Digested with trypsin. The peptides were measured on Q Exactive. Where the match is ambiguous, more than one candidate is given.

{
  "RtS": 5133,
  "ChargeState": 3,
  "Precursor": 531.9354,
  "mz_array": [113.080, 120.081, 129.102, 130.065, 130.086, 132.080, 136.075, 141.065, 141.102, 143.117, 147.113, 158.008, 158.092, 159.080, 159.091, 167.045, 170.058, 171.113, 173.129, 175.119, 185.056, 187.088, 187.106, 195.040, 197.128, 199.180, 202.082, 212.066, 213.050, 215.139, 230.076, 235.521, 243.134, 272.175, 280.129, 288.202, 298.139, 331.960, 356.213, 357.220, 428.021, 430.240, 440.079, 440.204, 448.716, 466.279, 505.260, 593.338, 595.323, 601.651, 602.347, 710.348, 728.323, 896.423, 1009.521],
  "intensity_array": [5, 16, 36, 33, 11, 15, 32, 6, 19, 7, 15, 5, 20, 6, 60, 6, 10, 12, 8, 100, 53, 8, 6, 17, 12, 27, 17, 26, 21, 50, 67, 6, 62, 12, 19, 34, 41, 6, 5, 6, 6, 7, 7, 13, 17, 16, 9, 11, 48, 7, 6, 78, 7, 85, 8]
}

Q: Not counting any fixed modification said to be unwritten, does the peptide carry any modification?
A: None to report.

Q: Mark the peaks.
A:
y1	175.119
y3	466.279
y4	595.323
y5	710.348
y6	896.423
y6 2+	448.716
y7	1009.521
y7 2+	505.260
b2	230.076
y1-NH3	158.092
y6-NH3 2+	440.204
b2-H2O	212.066
b2-NH3	213.050
a2	202.082
internal LE-CO	215.139
internal LE	243.134
imm(Y)	136.075
imm(W)	159.091

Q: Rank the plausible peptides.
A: DNLELLWDEYKR
Confidence in the match: 99%

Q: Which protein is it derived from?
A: Nicotinate phosphoribosyltransferase (BG04_4515, A0A0B6AKY6), residues 441 to 452.

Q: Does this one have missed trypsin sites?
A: Yes, 1; the enzyme did not cut after K11.

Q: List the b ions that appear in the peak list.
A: b2.